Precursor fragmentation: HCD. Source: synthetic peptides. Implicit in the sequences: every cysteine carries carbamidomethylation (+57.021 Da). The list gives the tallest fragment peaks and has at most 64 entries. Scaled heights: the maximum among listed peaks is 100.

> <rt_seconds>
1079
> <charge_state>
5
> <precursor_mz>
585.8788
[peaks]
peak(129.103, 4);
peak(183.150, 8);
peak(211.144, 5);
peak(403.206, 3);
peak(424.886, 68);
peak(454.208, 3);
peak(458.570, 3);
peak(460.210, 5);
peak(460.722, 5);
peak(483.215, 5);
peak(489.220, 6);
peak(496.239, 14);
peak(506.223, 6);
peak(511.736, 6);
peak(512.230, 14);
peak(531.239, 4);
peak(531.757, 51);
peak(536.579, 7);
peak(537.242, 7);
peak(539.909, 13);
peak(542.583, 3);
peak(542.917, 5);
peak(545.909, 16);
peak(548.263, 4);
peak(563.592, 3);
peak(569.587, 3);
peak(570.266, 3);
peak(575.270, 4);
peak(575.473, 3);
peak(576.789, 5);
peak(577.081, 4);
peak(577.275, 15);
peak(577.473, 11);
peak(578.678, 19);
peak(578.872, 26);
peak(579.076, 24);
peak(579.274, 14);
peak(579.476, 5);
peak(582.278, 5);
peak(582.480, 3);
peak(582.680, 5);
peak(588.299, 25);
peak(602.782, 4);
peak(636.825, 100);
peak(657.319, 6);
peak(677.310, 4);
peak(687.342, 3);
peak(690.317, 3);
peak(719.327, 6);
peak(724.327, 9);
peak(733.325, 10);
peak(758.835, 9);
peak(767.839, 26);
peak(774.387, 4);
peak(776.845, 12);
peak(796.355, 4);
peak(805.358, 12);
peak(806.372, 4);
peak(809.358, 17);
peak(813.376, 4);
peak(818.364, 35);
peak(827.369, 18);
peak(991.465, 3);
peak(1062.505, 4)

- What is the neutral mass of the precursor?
  Subtract 1.00728 from the m/z and multiply the result by 5: 2924.358 Da.

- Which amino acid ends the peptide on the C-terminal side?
  That is lysine (K).

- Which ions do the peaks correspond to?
  548.26 y5, 677.31 y6, 403.21 y7(2+), 460.72 y8(2+), 991.47 y9, 496.24 y9(2+), 1062.51 y10, 531.76 y10(2+), 588.30 y11(2+), 636.83 y12(2+), 424.89 y12(3+), 687.34 y13(2+), 458.57 y13(3+), 774.39 y15(2+), 719.33 y20(3+), 657.32 b5, 602.78 b9(2+), 460.21 b11(3+), 733.33 b12(2+), 489.22 b12(3+), 776.85 b13(2+), 827.37 b14(2+), 129.10 y1-H2O, 531.24 y5-NH3, 724.33 b12-H2O(2+), 767.84 b13-H2O(2+), 818.36 b14-H2O(2+), 582.28 precursor-H2O(5+), 582.48 precursor-NH3(5+), 183.15 int. PL-CO, 211.14 int. PL, 582.68 precursor-NH3(5+) iso1

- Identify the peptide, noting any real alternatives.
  {"IREEELCHHSSSSTPLAADKESQGEK": "99%"}

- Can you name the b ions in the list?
  b5, b9, b11, b12, b13 and b14.

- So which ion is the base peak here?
  What appears at m/z 636.825 is y12(2+), namely the last 12 residues (PLAADKESQGEK), charge 2+.

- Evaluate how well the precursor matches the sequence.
  Calculation gives m/z 585.8787, hence an error of +0.2 ppm.

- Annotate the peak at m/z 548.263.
  You are looking at y5 at m/z 548.263, which corresponds to the last 5 residues (SQGEK), charge 1+.